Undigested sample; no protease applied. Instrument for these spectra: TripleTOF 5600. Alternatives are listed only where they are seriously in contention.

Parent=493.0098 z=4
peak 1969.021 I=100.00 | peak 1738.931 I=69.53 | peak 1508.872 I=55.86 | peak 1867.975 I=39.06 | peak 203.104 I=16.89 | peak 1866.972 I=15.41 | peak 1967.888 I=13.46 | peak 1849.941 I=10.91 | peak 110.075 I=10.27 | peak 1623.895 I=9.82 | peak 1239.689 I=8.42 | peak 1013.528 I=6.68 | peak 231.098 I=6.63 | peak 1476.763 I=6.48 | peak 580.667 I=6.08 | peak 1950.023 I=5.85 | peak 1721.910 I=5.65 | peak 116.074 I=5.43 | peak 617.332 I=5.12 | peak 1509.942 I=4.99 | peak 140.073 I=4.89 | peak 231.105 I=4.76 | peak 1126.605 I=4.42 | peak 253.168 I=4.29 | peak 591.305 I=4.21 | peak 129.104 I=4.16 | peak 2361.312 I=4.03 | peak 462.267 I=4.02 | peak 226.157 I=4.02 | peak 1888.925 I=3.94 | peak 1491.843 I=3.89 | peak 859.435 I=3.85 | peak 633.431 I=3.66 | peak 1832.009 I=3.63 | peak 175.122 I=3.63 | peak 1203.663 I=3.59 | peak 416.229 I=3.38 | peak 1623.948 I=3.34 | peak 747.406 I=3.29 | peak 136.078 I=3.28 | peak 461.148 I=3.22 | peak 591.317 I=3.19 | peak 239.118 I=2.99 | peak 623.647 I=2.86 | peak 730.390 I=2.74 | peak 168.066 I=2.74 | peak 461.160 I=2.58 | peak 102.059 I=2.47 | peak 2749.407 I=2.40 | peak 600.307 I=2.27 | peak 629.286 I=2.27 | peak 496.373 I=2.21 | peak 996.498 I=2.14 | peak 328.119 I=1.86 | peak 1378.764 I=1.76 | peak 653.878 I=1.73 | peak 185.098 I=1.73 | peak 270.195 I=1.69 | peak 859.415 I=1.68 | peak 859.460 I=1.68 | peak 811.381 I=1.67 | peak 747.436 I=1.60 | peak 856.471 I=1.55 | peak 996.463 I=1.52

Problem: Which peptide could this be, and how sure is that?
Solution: TEDDLRLIHERESSIR, probability 0.99

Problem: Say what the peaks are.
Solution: 1969.021 -> precursor | 1738.931 -> y14 | 1508.872 -> y12 | 1867.975 -> y15 | 203.104 -> a2 | 1849.941 -> y15-18 | 1623.895 -> y13 | 1239.689 -> y10 | 1013.528 -> y8 | 231.098 -> b2 | 1721.910 -> y14-17 | 1126.605 -> y9 | 591.305 -> y5 | 462.267 -> y4 | 1491.843 -> y12-17 | 859.435 -> y7-17 | 175.122 -> y1 | 747.406 -> y6 | 461.148 -> b4 | 730.390 -> y6-17 | 996.498 -> y8-17 | 328.119 -> b3-18 | 1378.764 -> y11-17 | 270.195 -> y2-18

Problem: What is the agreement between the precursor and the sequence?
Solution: The m/z should be 493.0079 in theory, so the error is +3.9 ppm.

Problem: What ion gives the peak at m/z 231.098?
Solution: mz=231.098; ion=b2; description=the first 2 residues (TE), charge 1+

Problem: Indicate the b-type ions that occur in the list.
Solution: b2 and b4.